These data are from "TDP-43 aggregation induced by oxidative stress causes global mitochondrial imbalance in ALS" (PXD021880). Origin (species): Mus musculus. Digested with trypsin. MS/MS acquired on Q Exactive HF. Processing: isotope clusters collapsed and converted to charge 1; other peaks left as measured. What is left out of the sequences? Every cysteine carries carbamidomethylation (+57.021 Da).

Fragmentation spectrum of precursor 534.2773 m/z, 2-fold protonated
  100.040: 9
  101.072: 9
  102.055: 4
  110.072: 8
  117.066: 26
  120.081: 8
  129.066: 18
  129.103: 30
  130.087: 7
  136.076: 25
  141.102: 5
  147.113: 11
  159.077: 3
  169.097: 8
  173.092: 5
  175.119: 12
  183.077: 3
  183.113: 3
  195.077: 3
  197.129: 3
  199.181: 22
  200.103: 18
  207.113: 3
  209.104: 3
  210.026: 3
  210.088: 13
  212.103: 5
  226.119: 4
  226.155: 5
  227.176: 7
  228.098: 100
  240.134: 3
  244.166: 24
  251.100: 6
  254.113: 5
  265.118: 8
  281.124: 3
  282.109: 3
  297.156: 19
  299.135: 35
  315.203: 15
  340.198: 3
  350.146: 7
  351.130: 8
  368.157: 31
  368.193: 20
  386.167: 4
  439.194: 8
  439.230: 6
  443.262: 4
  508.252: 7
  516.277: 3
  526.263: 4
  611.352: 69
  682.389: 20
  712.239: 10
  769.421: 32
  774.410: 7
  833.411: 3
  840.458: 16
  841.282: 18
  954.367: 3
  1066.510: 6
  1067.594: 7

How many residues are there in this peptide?
The peptide has 11 residues.

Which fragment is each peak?
y1+: 147.11
y2+: 244.17
y3+: 315.20
y4+: 443.26
y6+: 611.35
y7+: 682.39
y8+: 769.42
y9+: 840.46
b1+: 100.04
b2+: 228.10
b3+: 299.14
b4+: 386.17
y1-H2O+: 129.10
y1-NH3+: 130.09
y2-H2O+: 226.16
b2-H2O+: 210.09
b3-H2O+: 281.12
b3-NH3+: 282.11
b4-H2O+: 368.16
b5-H2O+: 439.19
a2+: 200.10
int AP-CO: 141.10
int AS: 159.08
int AP: 169.10
int APA: 240.13
int PAQ: 297.16
int APAQ: 368.19
Imm-Q: 101.07

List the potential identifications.
(fo)-AQASAPAQAPK
Assignment confidence: probable, 90%

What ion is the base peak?
m/z 228.098 is b2+: the first 2 residues (AQ), charge 1+.